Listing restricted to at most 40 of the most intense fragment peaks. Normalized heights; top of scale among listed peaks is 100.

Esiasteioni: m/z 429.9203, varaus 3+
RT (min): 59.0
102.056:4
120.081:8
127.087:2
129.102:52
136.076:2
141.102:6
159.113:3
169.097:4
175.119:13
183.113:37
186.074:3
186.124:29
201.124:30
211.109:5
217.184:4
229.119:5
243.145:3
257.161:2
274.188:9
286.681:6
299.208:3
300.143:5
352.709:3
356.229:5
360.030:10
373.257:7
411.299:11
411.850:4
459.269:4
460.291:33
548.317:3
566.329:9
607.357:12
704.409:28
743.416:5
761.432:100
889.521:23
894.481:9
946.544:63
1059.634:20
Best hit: EVIGKGPFSVVR
Conf.: confident, 99%
Elemental formula: C59H98N16O16
Matched intensity: 72%
Bonds covered: 10 of 11
Taxon: Homo sapiens
Neutral mass: 1286.739 Da
Residues whose order the peaks leave open: E1-V2
Peak assignments:
102.056:4 a1
120.081:8 Imm-F
127.087:2 ?
129.102:52 ?
136.076:2 ?
141.102:6 ?
159.113:3 ?
169.097:4 ?
175.119:13 y1
183.113:37 ?
186.074:3 ?
186.124:29 int. GK
201.124:30 a2
211.109:5 b2-H2O
217.184:4 ?
229.119:5 b2
243.145:3 int. GKG
257.161:2 y2-NH3
274.188:9 y2
286.681:6 ?
299.208:3 int. IGK
300.143:5 ?
352.709:3 y6++
356.229:5 y3-NH3
360.030:10 ?
373.257:7 y3
411.299:11 ?
411.850:4 ?
459.269:4 ?
460.291:33 y4
548.317:3 b11-H2O++
566.329:9 b6-H2O
607.357:12 y5
704.409:28 y6
743.416:5 y7-H2O
761.432:100 y7
889.521:23 y8
894.481:9 ?
946.544:63 y9
1059.634:20 y10

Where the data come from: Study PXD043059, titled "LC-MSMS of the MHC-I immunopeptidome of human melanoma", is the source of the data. Source species: Homo sapiens. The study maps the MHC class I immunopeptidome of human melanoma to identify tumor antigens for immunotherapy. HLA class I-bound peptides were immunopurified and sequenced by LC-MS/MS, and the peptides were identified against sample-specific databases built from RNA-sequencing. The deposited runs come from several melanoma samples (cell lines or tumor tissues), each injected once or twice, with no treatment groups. Recorded for this sample: extract: MHC class I immunoprecipitated peptides. These are peptides measured without any protease digest. The data come from orbitrap.